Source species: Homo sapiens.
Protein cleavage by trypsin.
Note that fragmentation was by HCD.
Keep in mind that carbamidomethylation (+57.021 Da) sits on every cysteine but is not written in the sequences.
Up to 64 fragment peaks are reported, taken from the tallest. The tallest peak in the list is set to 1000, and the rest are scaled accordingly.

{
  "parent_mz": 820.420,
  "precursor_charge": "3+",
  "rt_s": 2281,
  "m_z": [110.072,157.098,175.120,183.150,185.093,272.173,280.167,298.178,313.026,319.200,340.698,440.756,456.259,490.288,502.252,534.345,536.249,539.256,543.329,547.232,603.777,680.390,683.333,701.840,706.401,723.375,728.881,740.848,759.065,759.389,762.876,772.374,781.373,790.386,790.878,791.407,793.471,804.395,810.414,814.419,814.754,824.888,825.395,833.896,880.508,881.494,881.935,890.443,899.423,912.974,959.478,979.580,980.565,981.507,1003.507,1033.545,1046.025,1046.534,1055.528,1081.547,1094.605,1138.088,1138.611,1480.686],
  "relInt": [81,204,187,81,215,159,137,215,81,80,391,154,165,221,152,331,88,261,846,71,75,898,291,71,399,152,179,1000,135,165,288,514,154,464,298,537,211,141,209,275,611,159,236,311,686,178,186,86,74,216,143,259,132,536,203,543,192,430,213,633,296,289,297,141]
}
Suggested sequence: SPLAEHRPDAYQDVSIHGTLPR (90%)
Elemental formula: C107H167N33O34; Share of listed intensity explained: 71%; Cleavages seen: 15 of 21; Taxon: Homo sapiens; Order not shown by the fragments: R7-D9, A10-Q12, G18-L20
Peak assignments: b13^2 740.85, y6 680.39, y5 543.33, y8 880.51, y19^2 1081.55, parent-NH3^3 814.75, y21^3 791.41, y17^2 981.51, b14^2 790.39, y18^2 M+1 1046.53, y6^2 340.70, b15^2 833.90, y10 1094.61, b12^2 683.33, y20^2 1138.09, parent-H2O^3 814.42, y9 979.58, b15-NH3^2 825.40, y9^2 490.29, y16^2 912.97, b2 185.09, b3 298.18, y7 793.47, a2 157.10, b9 1003.51, y18^2 1046.03, y1 175.12, b16-NH3^2 881.94, y13^2 728.88, b15-H2O^2 824.89, y2 272.17, y8^2 440.76, b14-H2O^2 781.37, b9^2 502.25, b13 1480.69, b3-H2O 280.17, y20^3 759.07, b16^2 890.44, immonium H 110.07